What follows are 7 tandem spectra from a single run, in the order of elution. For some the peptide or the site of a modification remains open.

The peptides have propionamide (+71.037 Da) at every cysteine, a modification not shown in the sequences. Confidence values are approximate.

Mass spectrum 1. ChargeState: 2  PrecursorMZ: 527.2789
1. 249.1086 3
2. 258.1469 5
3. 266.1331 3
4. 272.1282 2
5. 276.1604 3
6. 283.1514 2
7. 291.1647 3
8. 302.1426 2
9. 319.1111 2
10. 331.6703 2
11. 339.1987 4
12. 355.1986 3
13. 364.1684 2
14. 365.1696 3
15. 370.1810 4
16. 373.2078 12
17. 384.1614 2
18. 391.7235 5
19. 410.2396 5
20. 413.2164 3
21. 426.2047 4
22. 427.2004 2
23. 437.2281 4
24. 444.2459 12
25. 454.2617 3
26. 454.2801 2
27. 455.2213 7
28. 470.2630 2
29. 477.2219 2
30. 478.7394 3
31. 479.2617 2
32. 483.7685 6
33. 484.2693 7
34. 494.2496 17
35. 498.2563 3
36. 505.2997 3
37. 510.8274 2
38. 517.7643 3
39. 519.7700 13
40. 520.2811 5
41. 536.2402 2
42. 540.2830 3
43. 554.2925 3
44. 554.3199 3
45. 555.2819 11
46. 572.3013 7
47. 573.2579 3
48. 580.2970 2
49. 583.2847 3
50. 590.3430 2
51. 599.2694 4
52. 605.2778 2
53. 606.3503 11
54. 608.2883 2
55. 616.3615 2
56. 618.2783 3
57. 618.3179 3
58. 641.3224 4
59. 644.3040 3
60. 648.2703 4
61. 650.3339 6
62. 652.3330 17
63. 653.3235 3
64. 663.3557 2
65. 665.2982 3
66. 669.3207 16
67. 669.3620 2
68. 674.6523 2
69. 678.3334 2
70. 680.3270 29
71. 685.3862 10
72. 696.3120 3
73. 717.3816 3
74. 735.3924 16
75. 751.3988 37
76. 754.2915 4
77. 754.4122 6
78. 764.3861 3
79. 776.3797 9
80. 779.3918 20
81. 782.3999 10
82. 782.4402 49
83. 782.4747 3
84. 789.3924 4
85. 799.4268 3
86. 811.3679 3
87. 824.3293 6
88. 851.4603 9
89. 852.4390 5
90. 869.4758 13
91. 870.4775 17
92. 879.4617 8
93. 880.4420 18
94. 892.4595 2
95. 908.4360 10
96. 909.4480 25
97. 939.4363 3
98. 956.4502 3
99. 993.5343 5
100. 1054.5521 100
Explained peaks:
  782.4402 y(7)
  869.4758 y(8)
  444.2459 y(4)
  373.2078 y(3)
  555.2819 y(5)-NH3
  685.3862 y(6)
  851.4603 y(8)-H2O
  572.3013 y(5)
  484.2693 y(9)++ isotope
  483.7685 y(9)++
  258.1469 y(2)-H2O
  410.2396 internal-PLQA
  852.4390 y(8)-NH3
  391.7235 y(7)++
  355.1986 y(3)-H2O
  276.1604 y(2)
  554.2925 y(5)-H2O
  663.3557 b(7)-H2O
  272.1282 b(3)
Peptide: SPSPLQAPEK, 99%
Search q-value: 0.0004
Protein match: Protein EFR3 homolog B (EFR3B, Q9Y2G0)

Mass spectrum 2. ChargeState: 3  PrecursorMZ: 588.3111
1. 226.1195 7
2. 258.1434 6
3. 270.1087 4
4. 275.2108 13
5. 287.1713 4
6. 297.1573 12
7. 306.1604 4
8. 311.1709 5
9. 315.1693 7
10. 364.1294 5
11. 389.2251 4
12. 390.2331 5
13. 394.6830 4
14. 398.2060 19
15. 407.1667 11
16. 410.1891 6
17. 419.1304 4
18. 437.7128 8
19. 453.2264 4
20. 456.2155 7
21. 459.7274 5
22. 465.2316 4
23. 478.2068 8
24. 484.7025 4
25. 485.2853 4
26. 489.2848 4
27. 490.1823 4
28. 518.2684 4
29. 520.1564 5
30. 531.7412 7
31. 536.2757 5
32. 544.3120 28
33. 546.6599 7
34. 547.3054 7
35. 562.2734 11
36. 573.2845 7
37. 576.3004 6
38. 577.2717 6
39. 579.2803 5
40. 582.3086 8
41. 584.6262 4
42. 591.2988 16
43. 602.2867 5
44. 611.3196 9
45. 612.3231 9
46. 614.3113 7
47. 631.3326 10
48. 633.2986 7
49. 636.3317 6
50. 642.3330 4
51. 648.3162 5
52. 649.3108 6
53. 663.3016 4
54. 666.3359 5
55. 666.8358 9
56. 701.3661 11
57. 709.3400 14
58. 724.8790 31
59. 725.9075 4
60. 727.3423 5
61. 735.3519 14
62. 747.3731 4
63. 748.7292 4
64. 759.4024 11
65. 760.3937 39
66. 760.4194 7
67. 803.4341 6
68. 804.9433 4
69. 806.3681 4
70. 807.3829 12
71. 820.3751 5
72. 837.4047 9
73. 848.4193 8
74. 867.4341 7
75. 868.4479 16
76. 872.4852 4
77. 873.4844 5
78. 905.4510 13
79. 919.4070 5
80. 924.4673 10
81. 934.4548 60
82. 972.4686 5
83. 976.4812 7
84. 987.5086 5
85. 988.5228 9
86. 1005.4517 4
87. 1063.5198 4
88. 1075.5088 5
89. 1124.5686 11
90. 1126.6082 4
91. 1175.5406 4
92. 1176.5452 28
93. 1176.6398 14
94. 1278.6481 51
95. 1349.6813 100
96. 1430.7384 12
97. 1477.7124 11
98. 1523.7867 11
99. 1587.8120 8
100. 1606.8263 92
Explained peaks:
  1349.6813 y(14)
  1606.8263 y(17)
  1278.6481 y(13)
  760.3937 y(16)++
  724.8790 y(15)++
  544.3120 y(5)
  398.2060 internal-PGDK
  275.2108 y(2)
  1430.7384 y(15)-H2O
  297.1573 b(4)-H2O
  759.4024 y(8)
  407.1667 internal-GPHD
  1124.5686 y(11)
  631.3326 y(6)
  666.8358 y(14)-NH3++
  611.3196 y(12)++
  582.3086 precursor-H2O+++
  226.1195 b(3)-H2O
  315.1693 b(4)
  614.3113 y(6)-NH3
  258.1434 internal-VSA
  987.5086 y(10)
  390.2331 y(3)
  666.3359 y(14)-H2O++
  536.2757 y(17)+++
  287.1713 a(4)
  270.1087 internal-PGD
  872.4852 y(9)
Peptide: GVSAVAGPHDIGASPGDKK, 99%
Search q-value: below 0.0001
Protein match: DIS3-like exonuclease 2 (DIS3L2, Q8IYB7)

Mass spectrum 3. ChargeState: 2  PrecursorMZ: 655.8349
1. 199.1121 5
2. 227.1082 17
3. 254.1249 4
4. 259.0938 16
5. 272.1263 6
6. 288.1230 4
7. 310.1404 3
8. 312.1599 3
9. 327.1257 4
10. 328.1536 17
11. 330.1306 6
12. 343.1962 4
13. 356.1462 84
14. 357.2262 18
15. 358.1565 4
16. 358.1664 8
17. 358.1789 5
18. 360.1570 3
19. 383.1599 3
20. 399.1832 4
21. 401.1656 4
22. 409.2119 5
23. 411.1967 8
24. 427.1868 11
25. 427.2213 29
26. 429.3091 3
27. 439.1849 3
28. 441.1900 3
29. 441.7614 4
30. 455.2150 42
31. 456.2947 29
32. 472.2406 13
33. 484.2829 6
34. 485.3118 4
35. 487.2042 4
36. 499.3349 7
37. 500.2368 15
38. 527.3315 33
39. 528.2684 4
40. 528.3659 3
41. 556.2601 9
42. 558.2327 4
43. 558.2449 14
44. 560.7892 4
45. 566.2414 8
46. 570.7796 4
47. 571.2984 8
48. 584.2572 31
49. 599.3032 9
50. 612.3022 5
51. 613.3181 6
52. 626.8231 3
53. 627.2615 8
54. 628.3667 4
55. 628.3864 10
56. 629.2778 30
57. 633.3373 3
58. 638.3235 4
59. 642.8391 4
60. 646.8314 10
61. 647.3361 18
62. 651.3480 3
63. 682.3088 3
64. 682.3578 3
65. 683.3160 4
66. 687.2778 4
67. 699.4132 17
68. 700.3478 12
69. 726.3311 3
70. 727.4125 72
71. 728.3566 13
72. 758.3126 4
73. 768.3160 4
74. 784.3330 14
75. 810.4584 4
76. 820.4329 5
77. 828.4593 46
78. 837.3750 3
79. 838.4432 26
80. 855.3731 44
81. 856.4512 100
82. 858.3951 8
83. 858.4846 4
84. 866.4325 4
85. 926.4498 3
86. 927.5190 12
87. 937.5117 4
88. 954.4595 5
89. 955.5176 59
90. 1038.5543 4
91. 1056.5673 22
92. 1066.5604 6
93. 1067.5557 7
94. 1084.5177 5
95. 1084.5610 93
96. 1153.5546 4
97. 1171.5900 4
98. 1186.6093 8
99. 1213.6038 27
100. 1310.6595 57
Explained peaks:
  856.4512 y(7)
  1084.5610 y(9)
  356.1462 b(3)
  955.5176 y(8)
  1310.6595 precursor
  455.2150 b(4)
  427.2213 a(4)
  838.4432 y(7)-H2O
  328.1536 a(3)
  646.8314 precursor-H2O++
  1067.5557 y(9)-H2O isotope
  1066.5604 y(9)-H2O
  937.5117 y(8)-H2O
  726.3311 y(6)-NH3
Peptide: EPEVLQDPLDR, 45%; PEEVLQDPLDR, 35%

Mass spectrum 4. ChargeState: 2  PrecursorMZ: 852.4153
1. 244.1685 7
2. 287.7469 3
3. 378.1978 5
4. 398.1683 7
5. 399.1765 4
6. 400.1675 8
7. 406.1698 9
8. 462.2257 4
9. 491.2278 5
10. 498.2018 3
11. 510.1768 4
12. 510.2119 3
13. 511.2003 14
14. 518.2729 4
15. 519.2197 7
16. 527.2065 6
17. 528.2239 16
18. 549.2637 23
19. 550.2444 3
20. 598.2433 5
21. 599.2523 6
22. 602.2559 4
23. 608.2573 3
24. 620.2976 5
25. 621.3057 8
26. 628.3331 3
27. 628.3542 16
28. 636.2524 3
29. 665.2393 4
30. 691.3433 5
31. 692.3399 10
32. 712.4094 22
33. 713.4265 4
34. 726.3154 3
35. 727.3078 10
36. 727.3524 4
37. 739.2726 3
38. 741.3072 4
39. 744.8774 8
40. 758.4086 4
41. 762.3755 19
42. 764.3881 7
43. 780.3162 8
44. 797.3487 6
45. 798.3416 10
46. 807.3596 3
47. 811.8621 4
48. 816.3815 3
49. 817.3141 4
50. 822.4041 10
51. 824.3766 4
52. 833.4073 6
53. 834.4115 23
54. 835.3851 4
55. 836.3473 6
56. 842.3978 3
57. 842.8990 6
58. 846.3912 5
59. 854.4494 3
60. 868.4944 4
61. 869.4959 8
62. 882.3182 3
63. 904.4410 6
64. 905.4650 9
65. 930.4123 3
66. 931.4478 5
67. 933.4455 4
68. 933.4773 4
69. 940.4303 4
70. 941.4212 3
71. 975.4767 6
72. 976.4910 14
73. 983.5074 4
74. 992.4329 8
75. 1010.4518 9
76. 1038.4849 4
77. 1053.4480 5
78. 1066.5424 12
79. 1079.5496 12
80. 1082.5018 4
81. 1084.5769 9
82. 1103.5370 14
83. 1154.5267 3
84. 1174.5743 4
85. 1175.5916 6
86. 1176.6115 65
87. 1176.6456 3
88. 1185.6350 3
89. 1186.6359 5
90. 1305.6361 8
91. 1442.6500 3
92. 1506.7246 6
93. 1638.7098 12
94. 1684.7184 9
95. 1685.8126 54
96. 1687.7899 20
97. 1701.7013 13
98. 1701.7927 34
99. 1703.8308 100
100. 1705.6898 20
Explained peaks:
  1703.8308 precursor
  1176.6115 y(10)
  528.2239 b(4)
  628.3542 y(5)
  511.2003 b(4)-NH3
  1079.5496 y(9)
  400.1675 b(3)
  244.1685 y(2)
  1442.6500 b(12)-H2O
  510.2119 b(4)-H2O
  930.4123 b(8)-NH3
  608.2573 b(5)-NH3
Peptide: QPCQPPPQEPCIPK, 90%
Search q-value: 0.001

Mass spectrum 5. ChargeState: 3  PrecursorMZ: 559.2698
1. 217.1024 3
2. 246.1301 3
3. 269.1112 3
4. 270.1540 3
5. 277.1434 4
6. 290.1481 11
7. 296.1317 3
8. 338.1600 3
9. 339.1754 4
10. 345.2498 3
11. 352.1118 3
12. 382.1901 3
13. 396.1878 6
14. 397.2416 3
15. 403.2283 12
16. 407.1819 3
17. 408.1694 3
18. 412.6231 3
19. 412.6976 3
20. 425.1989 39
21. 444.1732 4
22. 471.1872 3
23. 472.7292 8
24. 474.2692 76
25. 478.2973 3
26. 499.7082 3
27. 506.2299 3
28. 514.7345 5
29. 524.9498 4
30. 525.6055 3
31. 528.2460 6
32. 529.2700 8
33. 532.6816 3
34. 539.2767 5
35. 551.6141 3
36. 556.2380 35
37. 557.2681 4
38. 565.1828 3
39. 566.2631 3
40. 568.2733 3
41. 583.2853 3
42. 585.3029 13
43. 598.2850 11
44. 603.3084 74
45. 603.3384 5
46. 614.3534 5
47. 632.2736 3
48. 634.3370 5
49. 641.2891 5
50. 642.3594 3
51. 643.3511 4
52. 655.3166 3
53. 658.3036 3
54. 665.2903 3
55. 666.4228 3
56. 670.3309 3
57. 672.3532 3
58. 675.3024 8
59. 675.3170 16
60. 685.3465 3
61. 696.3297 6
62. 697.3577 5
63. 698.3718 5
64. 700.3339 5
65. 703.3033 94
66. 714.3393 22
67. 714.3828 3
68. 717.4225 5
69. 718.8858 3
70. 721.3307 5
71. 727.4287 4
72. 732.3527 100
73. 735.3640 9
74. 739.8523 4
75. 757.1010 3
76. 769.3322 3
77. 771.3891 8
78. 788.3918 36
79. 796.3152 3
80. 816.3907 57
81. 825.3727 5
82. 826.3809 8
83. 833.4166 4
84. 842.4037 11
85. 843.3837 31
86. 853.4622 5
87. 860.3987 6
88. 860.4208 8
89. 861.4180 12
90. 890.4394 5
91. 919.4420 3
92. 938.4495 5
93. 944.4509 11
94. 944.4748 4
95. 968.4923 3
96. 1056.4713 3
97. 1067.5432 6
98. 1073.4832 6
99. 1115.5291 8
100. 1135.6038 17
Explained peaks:
  732.3527 y(6)
  703.3033 b(5)
  474.2692 y(4)
  603.3084 y(5)
  816.3907 b(6)
  425.1989 b(3)
  788.3918 a(6)
  556.2380 b(4)
  843.3837 y(7)-NH3
  714.3393 y(6)-H2O
  585.3029 y(5)-H2O
  403.2283 y(3)
  944.4509 b(7)
  290.1481 y(2)
  842.4037 y(7)-H2O
  472.7292 b(7)++
  860.4208 y(7)
  1073.4832 b(8)
  528.2460 b(8)-H2O++
  407.1819 b(3)-H2O
  382.1901 internal-LHM
  1056.4713 b(8)-NH3
Peptide: CLHMFLQEEAIDR, 99%
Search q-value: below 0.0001
Protein match: Sorting nexin-12 (SNX12, Q9UMY4)

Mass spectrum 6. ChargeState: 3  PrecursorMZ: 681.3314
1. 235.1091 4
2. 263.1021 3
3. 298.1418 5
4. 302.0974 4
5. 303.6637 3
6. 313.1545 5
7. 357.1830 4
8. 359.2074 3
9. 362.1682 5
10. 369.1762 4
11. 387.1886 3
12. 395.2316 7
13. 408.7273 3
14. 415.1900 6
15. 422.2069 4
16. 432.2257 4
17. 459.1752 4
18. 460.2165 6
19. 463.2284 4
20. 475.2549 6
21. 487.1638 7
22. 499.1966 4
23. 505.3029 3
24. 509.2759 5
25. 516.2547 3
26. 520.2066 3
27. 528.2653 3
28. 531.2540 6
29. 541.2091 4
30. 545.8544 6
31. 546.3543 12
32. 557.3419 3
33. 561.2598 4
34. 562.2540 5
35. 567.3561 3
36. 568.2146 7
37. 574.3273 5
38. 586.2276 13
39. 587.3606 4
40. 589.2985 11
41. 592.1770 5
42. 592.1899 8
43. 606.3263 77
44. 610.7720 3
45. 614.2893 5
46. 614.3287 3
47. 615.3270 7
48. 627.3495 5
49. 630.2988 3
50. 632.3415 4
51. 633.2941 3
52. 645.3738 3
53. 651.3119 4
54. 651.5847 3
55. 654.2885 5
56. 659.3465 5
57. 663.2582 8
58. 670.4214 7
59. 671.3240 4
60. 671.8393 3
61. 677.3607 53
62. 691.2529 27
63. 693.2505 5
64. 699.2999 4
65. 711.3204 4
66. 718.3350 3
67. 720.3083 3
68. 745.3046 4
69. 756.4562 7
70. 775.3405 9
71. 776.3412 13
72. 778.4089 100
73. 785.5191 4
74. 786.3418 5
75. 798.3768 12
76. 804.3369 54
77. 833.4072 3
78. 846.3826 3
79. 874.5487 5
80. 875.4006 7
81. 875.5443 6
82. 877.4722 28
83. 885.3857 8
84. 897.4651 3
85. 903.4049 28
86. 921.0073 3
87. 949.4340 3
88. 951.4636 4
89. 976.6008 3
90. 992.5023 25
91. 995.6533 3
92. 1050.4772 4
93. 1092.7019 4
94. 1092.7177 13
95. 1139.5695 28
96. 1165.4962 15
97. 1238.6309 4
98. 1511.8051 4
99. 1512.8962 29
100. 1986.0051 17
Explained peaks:
  778.4089 y(7)
  606.3263 y(5)
  804.3369 b(7)
  677.3607 y(6)
  1139.5695 y(10)
  903.4049 b(8)
  877.4722 y(8)
  691.2529 b(6)
  992.5023 y(9)
  1165.4962 b(10)
  776.3412 a(7)
  589.2985 y(5)-NH3
  885.3857 b(8)-H2O
  592.1899 b(5)
  663.2582 a(6)
  395.2316 y(3)
  460.2165 internal-PNTF
  475.2549 internal-LVFD
  509.2759 y(4)
  362.1682 internal-VFD
  786.3418 b(7)-H2O
  659.3465 y(6)-H2O
  1238.6309 y(11)
  1050.4772 b(9)
  235.1091 internal-FD-CO
  303.6637 y(5)++
  263.1021 internal-FD
  387.1886 internal-DVTA
Peptide: GADCCVLVFDVTAPNTFK, 99%
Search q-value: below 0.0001
Protein match: Ras-related protein Rab-7a (RAB7A, P51149)

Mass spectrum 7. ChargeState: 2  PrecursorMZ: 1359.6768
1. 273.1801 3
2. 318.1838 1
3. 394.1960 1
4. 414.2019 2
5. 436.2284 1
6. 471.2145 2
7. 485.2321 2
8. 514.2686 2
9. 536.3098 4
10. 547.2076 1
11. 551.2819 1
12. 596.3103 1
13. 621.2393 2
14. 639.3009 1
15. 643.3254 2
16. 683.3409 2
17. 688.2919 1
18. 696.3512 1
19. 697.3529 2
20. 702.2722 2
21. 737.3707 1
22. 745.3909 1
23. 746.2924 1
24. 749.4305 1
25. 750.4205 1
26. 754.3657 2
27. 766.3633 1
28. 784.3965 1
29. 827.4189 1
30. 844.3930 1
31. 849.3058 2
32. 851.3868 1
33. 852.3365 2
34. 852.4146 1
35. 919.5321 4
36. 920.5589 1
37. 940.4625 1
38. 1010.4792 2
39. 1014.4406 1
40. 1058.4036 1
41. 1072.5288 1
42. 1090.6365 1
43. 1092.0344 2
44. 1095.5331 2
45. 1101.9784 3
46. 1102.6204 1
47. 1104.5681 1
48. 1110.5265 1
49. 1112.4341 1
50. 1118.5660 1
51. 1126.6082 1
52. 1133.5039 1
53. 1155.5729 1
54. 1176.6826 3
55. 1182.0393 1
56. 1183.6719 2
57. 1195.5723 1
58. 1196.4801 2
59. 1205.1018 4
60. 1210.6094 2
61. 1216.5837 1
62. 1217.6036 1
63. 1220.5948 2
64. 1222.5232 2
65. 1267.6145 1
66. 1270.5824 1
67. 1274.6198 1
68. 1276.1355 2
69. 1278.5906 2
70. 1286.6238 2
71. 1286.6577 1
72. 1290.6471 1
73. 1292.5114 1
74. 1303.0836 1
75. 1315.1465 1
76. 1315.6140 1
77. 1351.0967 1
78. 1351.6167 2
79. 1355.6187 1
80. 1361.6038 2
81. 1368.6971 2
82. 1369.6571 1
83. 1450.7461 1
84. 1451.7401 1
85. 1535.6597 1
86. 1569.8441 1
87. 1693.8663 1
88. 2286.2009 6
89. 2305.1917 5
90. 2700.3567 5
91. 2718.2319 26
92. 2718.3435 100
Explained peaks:
  2305.1917 y(21)
  919.5321 y(8)
  536.3098 y(4)
  1176.6826 y(11)
  683.3409 b(7)
  1351.6167 b(13)-NH3
  1368.6971 b(13)
  414.2019 b(4)
  749.4305 y(6)
  784.3965 b(8)
  1104.5681 y(20)++
  1274.6198 y(23)++
  1315.1465 y(24)-H2O++
  766.3633 b(8)-H2O
Peptide: AVENPTATEIQDVCSAVGLNVFLEK, 90%
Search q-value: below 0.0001
Protein match: Signal recognition particle 19 kDa protein (SRP19, P09132)

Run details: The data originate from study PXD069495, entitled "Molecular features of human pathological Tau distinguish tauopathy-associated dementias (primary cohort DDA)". organism=Homo sapiens. Proteolysis: trypsin. Instrument | timsTOF Pro.